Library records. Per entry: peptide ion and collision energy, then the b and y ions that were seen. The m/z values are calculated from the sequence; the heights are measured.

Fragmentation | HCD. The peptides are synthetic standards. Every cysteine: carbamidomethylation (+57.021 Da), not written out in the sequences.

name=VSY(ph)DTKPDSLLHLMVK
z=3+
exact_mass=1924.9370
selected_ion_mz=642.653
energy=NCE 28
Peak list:
147.113[13] [y1];
187.108[13] [b2];
246.181[8] [y2];
377.222[4] [y3];
470.786[7] [y8++];
490.306[2] [y4];
545.164[8] [b4];
576.826[31] [y10++];
627.365[15] [y5];
640.873[10] [y11++];
691.397[12] [y12++];
718.826[13] [b12++];
740.449[8] [y6];
748.911[8] [y13++];
775.369[10] [b13++];
840.889[15] [b14++];
870.426[49] [y14++];
890.423[10] [b15++];
913.942[100] [y15++];
940.565[3] [y8];
1152.645[22] [y10]
$$$$

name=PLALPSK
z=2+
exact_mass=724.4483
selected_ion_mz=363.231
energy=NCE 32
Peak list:
147.113[17] [y1];
211.144[17] [b2];
234.145[18] [y2];
282.181[24] [b3];
331.198[100] [y3];
395.265[6] [b4];
444.282[10] [y4];
515.319[11] [y5];
628.403[12] [y6]
$$$$

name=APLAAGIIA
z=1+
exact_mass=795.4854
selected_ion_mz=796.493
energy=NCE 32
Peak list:
169.097[18] [b2];
203.139[8] [y2];
282.181[86] [b3];
353.218[94] [b4];
424.255[37] [b5];
444.282[4] [y5];
481.277[100] [b6];
515.319[3] [y6];
594.361[65] [b7];
725.456[4] [y8]
$$$$

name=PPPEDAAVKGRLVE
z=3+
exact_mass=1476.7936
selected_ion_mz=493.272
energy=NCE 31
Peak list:
148.060[7] [y1];
195.113[6] [b2];
351.219[8] [y6++];
400.753[5] [y7++];
421.208[1] [b4];
436.272[2] [y8++];
471.790[20] [y9++];
529.304[5] [y10++];
536.235[12] [b5];
559.801[1] [b11++];
573.336[26] [y5];
593.825[5] [y11++];
607.272[6] [b6];
642.351[93] [y12++];
665.878[2] [b13++];
678.309[12] [b7];
690.878[100] [y13++];
701.430[22] [y6];
777.378[4] [b8];
800.499[6] [y7];
871.536[4] [y8];
942.573[2] [y9];
1057.600[2] [y10]
$$$$

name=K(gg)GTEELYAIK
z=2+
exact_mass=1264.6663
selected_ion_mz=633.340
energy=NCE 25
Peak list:
147.113[100] [y1];
260.197[50] [y2];
300.167[60] [b2];
331.234[59] [y3];
401.214[36] [b3];
468.227[7] [b7++];
494.297[43] [y4];
503.746[17] [b8++];
530.257[17] [b4];
560.288[5] [b9++];
607.381[27] [y5];
659.299[19] [b5];
736.424[26] [y6];
772.384[30] [b6];
865.467[32] [y7];
935.447[33] [b7];
966.514[64] [y8];
1006.484[60] [b8];
1023.536[54] [y9];
1119.568[49] [b9]
$$$$